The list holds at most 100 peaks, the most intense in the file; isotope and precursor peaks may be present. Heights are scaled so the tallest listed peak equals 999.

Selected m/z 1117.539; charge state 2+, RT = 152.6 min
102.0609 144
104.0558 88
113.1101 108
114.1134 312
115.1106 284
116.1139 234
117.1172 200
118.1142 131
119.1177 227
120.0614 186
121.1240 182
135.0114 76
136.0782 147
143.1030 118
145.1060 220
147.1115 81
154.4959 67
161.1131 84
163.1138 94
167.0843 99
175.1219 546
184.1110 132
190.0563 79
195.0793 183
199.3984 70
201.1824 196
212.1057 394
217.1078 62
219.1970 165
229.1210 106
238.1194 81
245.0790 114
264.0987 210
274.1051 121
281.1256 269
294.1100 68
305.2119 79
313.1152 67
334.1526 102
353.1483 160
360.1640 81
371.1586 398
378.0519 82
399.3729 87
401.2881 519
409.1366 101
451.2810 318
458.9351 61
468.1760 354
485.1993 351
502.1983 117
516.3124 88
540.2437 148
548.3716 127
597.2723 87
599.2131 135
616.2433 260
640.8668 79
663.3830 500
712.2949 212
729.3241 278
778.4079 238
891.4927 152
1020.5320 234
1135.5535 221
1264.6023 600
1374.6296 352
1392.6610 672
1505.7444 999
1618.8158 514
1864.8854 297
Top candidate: NPSADMLLQEDELDFDLIR [0.99]
Modified residues: none | Formula: C96H152N24O35S | Calculated monoisotopic mass: 2233.0573 Da | Intensity explained: 72% | Protein: fructokinase (Lalb_Chr10g0104451, A0A6A5NXB5) | Precursor neutral mass: 2233.063 Da
Matched peaks:
y1 175.1219
y3 401.2881
y4 516.3124
y5 663.3830
y6 778.4079
y7 891.4927
y8 1020.5320
y9 1135.5535
y10 1264.6023
y11 1392.6610
y12 1505.7444
y13 1618.8158
y15 1864.8854
b2 212.1057
b5 485.1993
b6 616.2433
b7 729.3241
y11-H2O 1374.6296
b2-NH3 195.0793
b3-H2O 281.1256
b4-NH3 353.1483
b5-NH3 468.1760
b6-NH3 599.2131
b7-NH3 712.2949
a2 184.1110
internal-SAD 274.1051
internal-PSAD 371.1586
internal-PSADM 502.1983
reporter 113.1101
reporter 114.1134
reporter 115.1106
reporter 116.1139
reporter 117.1172
reporter 118.1142
reporter 119.1177

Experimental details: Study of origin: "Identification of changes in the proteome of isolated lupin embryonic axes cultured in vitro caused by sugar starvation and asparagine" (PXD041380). The study covers Lupinus albus and Lupinus mutabilis. Digestion was done with trypsin. Tandem mass spectra were obtained on Q Exactive.